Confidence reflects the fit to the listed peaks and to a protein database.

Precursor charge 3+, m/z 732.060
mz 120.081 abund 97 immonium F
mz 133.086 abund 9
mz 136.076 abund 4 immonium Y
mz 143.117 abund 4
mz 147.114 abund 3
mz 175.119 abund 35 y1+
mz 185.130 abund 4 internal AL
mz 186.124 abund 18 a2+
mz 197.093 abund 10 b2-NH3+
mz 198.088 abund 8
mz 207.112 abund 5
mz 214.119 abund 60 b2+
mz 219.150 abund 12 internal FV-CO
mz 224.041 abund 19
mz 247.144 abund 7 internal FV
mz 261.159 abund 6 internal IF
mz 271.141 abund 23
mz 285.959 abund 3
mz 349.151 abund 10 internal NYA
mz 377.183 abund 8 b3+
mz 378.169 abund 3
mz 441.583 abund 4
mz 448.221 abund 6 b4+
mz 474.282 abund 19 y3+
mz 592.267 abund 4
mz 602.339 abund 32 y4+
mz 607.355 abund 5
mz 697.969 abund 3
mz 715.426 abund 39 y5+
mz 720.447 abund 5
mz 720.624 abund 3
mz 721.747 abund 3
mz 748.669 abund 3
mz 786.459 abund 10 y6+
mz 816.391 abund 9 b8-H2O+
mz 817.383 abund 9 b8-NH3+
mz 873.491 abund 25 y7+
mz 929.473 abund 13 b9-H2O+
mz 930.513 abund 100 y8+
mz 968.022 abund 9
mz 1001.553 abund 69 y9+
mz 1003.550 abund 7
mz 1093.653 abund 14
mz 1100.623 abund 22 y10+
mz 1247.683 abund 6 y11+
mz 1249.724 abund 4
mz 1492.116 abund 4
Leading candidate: VNYALEGSIFVAGSAIQWLR
Certainty: 99%
Calculated mass: 2193.1582 Da
Matched intensity: 81%
Cleavages seen: 13 of 19
Source protein: Glycerol kinase (glpK, P18157)
Species: Bacillus subtilis
Precursor neutral mass: 2193.158 Da
Order not shown by the fragments: V1-N2, L5-I9, W18-L19

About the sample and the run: This one is from Bacillus subtilis subsp. subtilis str. 168. Sample conditions: strain: 168. Digest: trypsin. The measurements were made on Q Exactive.